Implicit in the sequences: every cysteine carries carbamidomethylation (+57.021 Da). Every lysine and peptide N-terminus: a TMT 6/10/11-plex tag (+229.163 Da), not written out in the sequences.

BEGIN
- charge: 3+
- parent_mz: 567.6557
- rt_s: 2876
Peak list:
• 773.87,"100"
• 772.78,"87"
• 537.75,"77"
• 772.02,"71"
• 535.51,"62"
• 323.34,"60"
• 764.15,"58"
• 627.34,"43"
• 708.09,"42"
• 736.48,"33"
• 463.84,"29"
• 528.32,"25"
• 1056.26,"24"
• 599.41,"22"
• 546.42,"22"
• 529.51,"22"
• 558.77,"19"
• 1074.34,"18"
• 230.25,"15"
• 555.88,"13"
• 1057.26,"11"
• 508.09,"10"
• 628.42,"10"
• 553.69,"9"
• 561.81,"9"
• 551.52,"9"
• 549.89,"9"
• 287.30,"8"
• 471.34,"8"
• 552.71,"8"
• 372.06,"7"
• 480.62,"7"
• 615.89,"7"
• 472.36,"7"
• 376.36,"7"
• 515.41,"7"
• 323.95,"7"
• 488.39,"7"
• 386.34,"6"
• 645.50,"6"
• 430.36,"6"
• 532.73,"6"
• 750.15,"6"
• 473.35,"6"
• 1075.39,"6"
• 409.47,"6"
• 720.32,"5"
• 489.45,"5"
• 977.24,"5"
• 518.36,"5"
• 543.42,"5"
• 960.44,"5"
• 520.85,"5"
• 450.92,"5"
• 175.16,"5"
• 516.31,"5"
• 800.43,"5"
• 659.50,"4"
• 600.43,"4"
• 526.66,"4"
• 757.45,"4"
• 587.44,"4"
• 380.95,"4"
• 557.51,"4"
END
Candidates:
1. GPSGVPCGDIKR	99%
Modifications: only the fixed ones
Calculated mass: 1699.9445 Da
Precursor mass error: +0.4 ppm
Share of listed intensity explained: 37%
Organism: Homo sapiens
Residues whose order the peaks leave open: P6-D9, I10-K11
Ion assignments: 175.16 (y1), 287.30 (b1), 323.34 (y3++), 528.32 (b4), 537.75 (y7++), 561.81 (prec-H2O+++), 587.44 (y8++), 615.89 (y9++), 627.34 (b5 or y3-H2O), 645.50 (y3), 659.50 (y10++), 708.09 (y11++), 764.15 (b11++), 800.43 (y5-NH3), 1056.26 (b9), 1057.26 (b9 13C), 1074.34 (y7), 1075.39 (y7 13C)

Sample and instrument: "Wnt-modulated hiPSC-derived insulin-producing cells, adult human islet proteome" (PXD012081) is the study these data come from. Derived from Homo sapiens. Sample conditions: run type: fraction series; material: hiPSC-derived pancreatic endocrine cells and adult pancreatic islets (mixed in TMT pool); extract: basic pH reversed-phase peptide fraction. Proteolysis was carried out with trypsin. Instrument = Orbitrap Fusion; fragmentation = CID. Fragment tolerance: 0.5 m/z.